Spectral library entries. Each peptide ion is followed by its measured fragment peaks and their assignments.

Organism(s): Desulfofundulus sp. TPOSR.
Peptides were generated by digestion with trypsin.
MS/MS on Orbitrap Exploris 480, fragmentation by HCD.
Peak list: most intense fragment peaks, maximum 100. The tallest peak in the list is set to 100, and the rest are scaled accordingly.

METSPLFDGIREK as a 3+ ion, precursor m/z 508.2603
101.071 5.0
102.055 12.5 [immonium E]
104.053 86.7 [immonium M]
106.050 4.9
110.072 5.8
116.071 5.2
120.081 71.2 [immonium F]
129.103 17.1 [y1-H2O]
130.087 5.0 [y1-NH3]
143.118 64.7 [int GI-CO]
147.114 7.5 [y1]
155.082 11.0
157.135 5.4
161.092 9.5 [int TS-CO]
170.064 8.8
171.113 37.1 [int GI]
175.120 7.9
183.150 42.6 [int PL-CO]
185.092 9.9 [int SP]
187.072 12.7
188.075 30.4
189.087 8.6 [int TS]
211.145 26.6 [int PL]
213.088 6.5
233.096 58.8 [a2]
233.165 19.3
235.110 4.6
244.096 5.5
249.125 6.9
254.150 4.8
259.617 4.6
261.091 34.1 [b2]
272.172 17.4
298.179 4.9 [int SPL]
300.120 4.5
300.157 9.4
301.686 9.1 [y5 2+]
335.150 5.0
336.713 4.8
350.713 15.8
362.141 4.5 [b3]
377.735 31.3
378.235 76.5
385.257 13.6
400.247 4.8
402.249 5.6
407.254 4.7
431.162 6.4 [b4-H2O]
432.259 9.3 [y3]
432.733 10.2 [y7 2+]
445.175 4.6
449.173 4.8 [b4]
454.620 4.8
473.242 10.3 [int PLFD]
474.258 7.4
489.278 16.8 [y8 2+]
492.257 6.2
499.279 14.9
501.317 8.9
502.319 9.5
514.302 6.8
528.797 8.3 [y9-H2O 2+]
537.802 100.0 [y9 2+]
545.370 9.5
560.318 9.2
571.322 45.8
581.318 31.4 [y10 2+]
585.333 4.9 [y5-NH3]
587.333 4.8
589.301 7.1
602.364 56.6 [y5]
605.310 7.2
616.412 9.5
631.842 18.9 [y11 2+]
657.408 14.5
658.412 22.9
669.289 16.6
673.409 10.3
678.355 7.6
687.356 13.8 [y12-H2O 2+]
696.369 10.6 [y12 2+]
700.417 22.0
702.429 8.7
717.388 50.8 [y6]
718.392 88.2
754.462 19.0
755.463 44.4
772.469 8.2
799.479 6.3
807.478 10.0
813.502 14.2
829.433 11.6
847.434 95.4 [y7-NH3]
862.395 5.4
864.461 78.9 [y7]
904.508 7.7
946.515 4.6
977.546 20.9 [y8]
1074.599 31.7 [y9]
1162.645 5.5
Confidence: 99%

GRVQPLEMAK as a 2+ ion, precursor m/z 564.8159
102.056 9.1 [immonium E]
104.054 23.4 [immonium M]
110.072 18.5
129.067 7.5
129.103 52.4 [y1-H2O]
130.087 25.0 [y1-NH3]
138.881 5.6
147.113 47.5 [y1]
171.078 20.3
175.120 60.2
189.089 14.3
200.140 10.4 [y2-H2O]
215.140 41.0
217.084 16.9
218.152 20.7 [y2]
238.121 5.9
243.136 31.3
257.164 20.6
264.138 13.6
269.663 8.0 [b5 2+]
272.138 8.6
288.208 9.1
289.163 34.6
292.134 10.1
294.179 7.6
306.161 7.6
310.178 8.0
312.205 11.1
349.194 21.3 [y3]
378.712 7.5
390.727 18.0 [b7 2+]
391.208 10.8
411.233 9.7
418.207 8.8
420.231 6.2
441.264 19.4 [b4]
444.252 31.7
471.245 7.0
485.253 8.5
500.797 8.1
526.257 7.1
530.281 20.0
531.254 9.6
546.303 31.7
547.303 100.0
548.285 65.5
556.311 43.7 [precursor-NH3 2+]
623.412 7.4 [a6]
639.354 7.9
645.368 32.0
651.405 12.5 [b6]
688.380 16.3 [y6]
752.453 10.5 [a7]
774.411 40.6
780.439 73.9 [b7]
883.492 14.8 [a8]
887.508 35.1
889.443 9.6
911.480 34.5 [b8]
912.453 38.4
914.450 8.4
954.529 20.1 [a9]
982.532 22.1 [b9]
1000.529 6.8
1027.479 8.6
Confidence: 99%

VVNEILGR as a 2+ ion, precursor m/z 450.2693
110.072 4.1
120.082 3.9
129.103 13.6
130.087 1.5
136.076 15.0
141.103 1.0
147.114 1.7
158.093 1.6 [y1-NH3]
171.150 54.0 [a2]
175.119 10.2 [y1]
185.166 43.4
186.125 1.7 [int VN-CO]
195.090 1.4
199.145 14.3 [b2]
211.109 1.1
213.161 19.1
214.120 3.1 [int VN]
216.099 2.1 [int NE-CO]
226.082 1.4 [int NE-H2O]
228.136 2.1
232.142 6.0 [y2]
235.115 1.4
244.094 5.2 [int NE]
246.157 2.7
253.120 3.7
266.127 1.8
272.172 7.4
313.188 3.1 [b3]
326.675 1.6
328.201 2.2 [y3-NH3]
333.193 1.3
334.176 1.5
335.191 1.2
337.165 3.4
342.182 2.0
343.165 1.8 [int VNE]
344.204 1.0
345.226 16.5 [y3]
357.179 2.8 [int NEI]
411.228 2.2
413.253 1.6
414.248 1.1
425.222 1.0
441.247 1.8
442.241 2.7
456.247 1.3 [int VNEI]
458.239 1.6
458.312 15.9 [y4]
459.272 6.2
468.805 3.4
533.286 2.6
555.294 1.4
556.291 3.3
569.342 2.0 [y5-H2O]
573.313 24.3
584.284 1.7
587.354 12.6 [y5]
597.328 1.1
618.357 1.1
628.295 5.8
646.369 4.0
666.363 1.1
669.374 4.2
670.366 1.5
683.382 1.1 [y6-H2O]
684.373 9.1 [y6-NH3]
686.397 82.1
701.397 100.0 [y6]
712.371 2.4
749.369 1.4
783.442 2.9 [y7-NH3]
785.466 17.7
800.465 13.0 [y7]
811.429 1.8
Confidence: 99%

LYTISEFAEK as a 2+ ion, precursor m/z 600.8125
101.072 2.5
102.055 1.8 [immonium E]
102.722 2.7
110.072 2.5
120.081 7.4 [immonium F]
127.087 3.9
129.103 9.0 [y1-H2O]
130.087 2.2 [y1-NH3]
136.063 2.3
136.076 83.8 [immonium Y]
147.113 7.8 [y1]
155.083 3.4
169.135 2.3
171.150 2.2
175.120 4.6
185.166 1.8
187.109 2.6
187.144 12.6 [int TI-CO]
197.130 2.2 [int TI-H2O]
199.145 2.3
199.181 10.4
211.145 2.6
215.140 7.4 [int TI]
217.083 3.5 [int SE]
219.114 2.1 [int FA]
219.151 2.9
227.177 4.6
232.142 2.9
237.124 1.9 [int YT-CO]
240.135 1.9
242.115 2.4
243.135 3.9
249.161 90.9 [a2]
258.146 4.5 [y2-H2O]
265.121 4.5 [int YT]
276.156 6.5 [y2]
277.118 2.3 [int EF]
277.156 32.5 [b2]
302.174 1.8 [int TIS]
332.199 2.9
347.195 11.7 [y3]
348.156 2.8 [int EFA]
360.193 12.7 [b3-H2O]
364.152 5.3 [int SEF]
378.205 10.1 [b3]
413.206 2.9
431.214 3.5 [int TISE]
435.191 4.5 [int SEFA]
445.284 6.1
453.732 8.4 [y8-H2O 2+]
480.244 4.8
494.262 17.5 [y4]
524.273 4.3
535.265 14.6 [y9-H2O 2+]
536.236 2.1
550.288 1.8
563.260 3.3
564.232 2.6
573.343 4.3
578.291 2.1
591.303 3.0
591.807 9.8 [precursor-H2O 2+]
595.285 2.0
605.300 2.4 [y5-H2O]
613.297 2.0
623.309 9.7 [y5]
630.368 2.3
631.311 4.2
649.319 2.1
670.326 1.9
672.410 2.9
679.900 3.3
710.338 66.8 [y6]
749.335 6.3
758.351 2.0
759.438 3.9
760.375 4.0
800.471 3.8
809.427 2.6
823.424 31.9 [y7]
829.385 4.1
830.403 2.1
860.486 4.8
862.428 2.4
880.449 1.9
889.442 4.5
906.467 4.4 [y8-H2O]
907.459 2.8 [b8-H2O]
923.423 1.9
924.471 100.0 [y8]
934.453 7.4
957.475 3.9
958.447 2.1
959.476 5.8
975.512 15.1
1002.531 3.8
1046.508 5.1
1047.525 1.8
1069.520 7.6 [y9-H2O]
1087.536 20.9 [y9]
Confidence: 99%